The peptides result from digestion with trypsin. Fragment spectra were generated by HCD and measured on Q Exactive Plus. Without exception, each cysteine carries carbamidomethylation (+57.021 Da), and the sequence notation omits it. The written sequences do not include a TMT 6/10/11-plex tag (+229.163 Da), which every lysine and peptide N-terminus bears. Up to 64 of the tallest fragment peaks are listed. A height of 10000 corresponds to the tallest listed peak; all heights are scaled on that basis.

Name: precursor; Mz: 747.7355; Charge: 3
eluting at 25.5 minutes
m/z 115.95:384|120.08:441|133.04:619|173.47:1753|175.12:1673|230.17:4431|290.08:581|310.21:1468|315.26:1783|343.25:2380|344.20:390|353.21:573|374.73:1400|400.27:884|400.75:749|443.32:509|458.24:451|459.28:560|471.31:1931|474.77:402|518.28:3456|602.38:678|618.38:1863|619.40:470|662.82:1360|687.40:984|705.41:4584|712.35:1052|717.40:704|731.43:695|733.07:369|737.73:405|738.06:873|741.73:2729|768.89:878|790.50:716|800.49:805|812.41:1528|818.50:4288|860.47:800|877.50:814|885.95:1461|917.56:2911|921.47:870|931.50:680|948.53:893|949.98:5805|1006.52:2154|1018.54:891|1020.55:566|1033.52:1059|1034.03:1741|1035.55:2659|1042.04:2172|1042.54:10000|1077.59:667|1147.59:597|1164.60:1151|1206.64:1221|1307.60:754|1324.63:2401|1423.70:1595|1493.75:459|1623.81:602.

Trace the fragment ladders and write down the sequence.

With m/z 747.7355 and charge 3+, the precursor has a neutral mass of 2240.185 Da.

y series | from C-terminus | start H2O + H+ (19.018):
y1 175.12: +156.10 = R
y3 619.40: +444.28 = a gap consistent with K(+229.16) + S
y5 877.50: +258.10 = tentatively E + E
y6 948.53: +71.03 = A
y7 1035.55: +87.02 = S
y8 1164.60: +129.05 = E
y9 1324.63: +160.03 = C(+57.02)
y10 1423.70: +99.07 = V
y12 1623.81: +200.11 = a gap consistent with L/I + S, or T + V
From the last y ion to the intact peptide (MH+): 617.38 = a stretch of undetermined residues

b ions in order from the N-terminus, measured from a proton (1.007):
b1 343.25: +342.24 = L/I with the terminal +229.16
b2 400.27: +57.02 = G
b3 471.31: +71.04 = A
b4 618.38: +147.07 = F
b5 705.41: +87.03 = S
b6 818.50: +113.09 = L/I
b7 917.56: +99.06 = V
b8 1077.59: +160.03 = C(+57.02)
b9 1206.64: +129.05 = E
b ion 1493.75: +287.11 = a gap consistent with T + W

Across the two ladders, b 1493.75 to the complement of y 877.50: 129.05 = E
Across the two ladders, b 1493.75 to the complement of y 619.40: 129.05 = E

Combined: LGAFSLVCESAEE<gap 444.28>R. These steps give only the mass of each gap. Each L may be isoleucine.

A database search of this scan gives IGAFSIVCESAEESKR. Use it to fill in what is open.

SK[TMT6plex] accounts for the 444.28 gap (calc. 444.290).
The whole peptide comes to 2240.188 Da, against 2240.185 measured.

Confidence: 99%
Assignments: 120.08: F immonium; 133.04: C(cam) immonium; 175.12: y1; 230.17: tag ion; 290.08: internal-CE; 310.21: y3(2+); 315.26: a1; 343.25: b1; 374.73: y4(2+); 400.27: b2; 443.32: a3; 471.31: b3; 474.77: y6(2+); 518.28: y7(2+); 602.38: y3-NH3; 618.38: b4; 619.40: y3; 662.82: y9(2+); 687.40: b5-H2O; 705.41: b5; 712.35: y10(2+); 731.43: y4-NH3; 741.73: prec-H2O(3+); 768.89: y11(2+); 790.50: a6; 800.49: b6-H2O; 812.41: y12(2+); 818.50: b6; 860.47: y5-NH3; 877.50: y5; 885.95: y13(2+); 917.56: b7; 921.47: y14(2+); 931.50: y6-NH3; 948.53: y6; 949.98: y15(2+); 1018.54: y7-NH3; 1035.55: y7; 1077.59: b8; 1164.60: y8; 1206.64: b9; 1307.60: y9-NH3; 1324.63: y9; 1423.70: y10; 1493.75: b12; 1623.81: y12